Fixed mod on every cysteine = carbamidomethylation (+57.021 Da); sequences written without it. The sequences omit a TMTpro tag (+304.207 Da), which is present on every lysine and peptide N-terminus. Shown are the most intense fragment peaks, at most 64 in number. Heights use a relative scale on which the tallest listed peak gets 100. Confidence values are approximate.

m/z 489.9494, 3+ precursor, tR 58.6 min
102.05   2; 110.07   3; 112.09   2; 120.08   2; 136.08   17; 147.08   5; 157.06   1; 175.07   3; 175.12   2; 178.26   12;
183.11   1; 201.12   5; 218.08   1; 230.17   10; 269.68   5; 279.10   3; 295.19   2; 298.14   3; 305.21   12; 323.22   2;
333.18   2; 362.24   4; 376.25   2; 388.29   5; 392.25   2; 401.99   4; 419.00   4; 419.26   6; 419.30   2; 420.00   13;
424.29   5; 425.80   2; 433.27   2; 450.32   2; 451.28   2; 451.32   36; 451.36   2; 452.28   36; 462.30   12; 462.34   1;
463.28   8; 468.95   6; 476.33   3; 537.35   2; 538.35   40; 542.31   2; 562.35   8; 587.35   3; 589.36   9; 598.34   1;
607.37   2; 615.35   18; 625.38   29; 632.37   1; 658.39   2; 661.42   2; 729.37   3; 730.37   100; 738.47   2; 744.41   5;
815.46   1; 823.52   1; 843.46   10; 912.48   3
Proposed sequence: FYDLSSK (very strong, 99%)
PTMs: only the fixed ones | Formula: C56[13C]14H108N10[15N]4O19 | Precursor error: -0.2 ppm | Cleavages seen: 6 of 6 | Species: Mus musculus | Measured neutral mass: 1466.826 Da
Peak identities: 730.37 = b_3, 538.35 = y_2, 452.28 = b_1, 451.32 = y_1, 625.38 = y_3, 615.35 = b_2, 136.08 = Y immonium, 305.21 = whole tag, 843.46 = b_4, 269.68 = y_2 2+, 201.12 = internal-LS, 147.08 = internal-SS-CO, 424.29 = a_1, 279.10 = internal-YD, 912.48 = b_5-H2O, 587.35 = a_2, 175.07 = internal-SS, 120.08 = F immonium, 607.37 = y_3-H2O, 738.47 = y_4, 815.46 = a_4, 183.11 = internal-LS-H2O, 157.06 = internal-SS-H2O

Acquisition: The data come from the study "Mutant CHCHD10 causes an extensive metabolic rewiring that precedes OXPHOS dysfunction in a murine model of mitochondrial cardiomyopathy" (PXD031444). Taxon: Mus musculus. The sample: material: heart. Enzyme: trypsin. The fragmentation method was HCD, and the measurements were made on Orbitrap Fusion Lumos.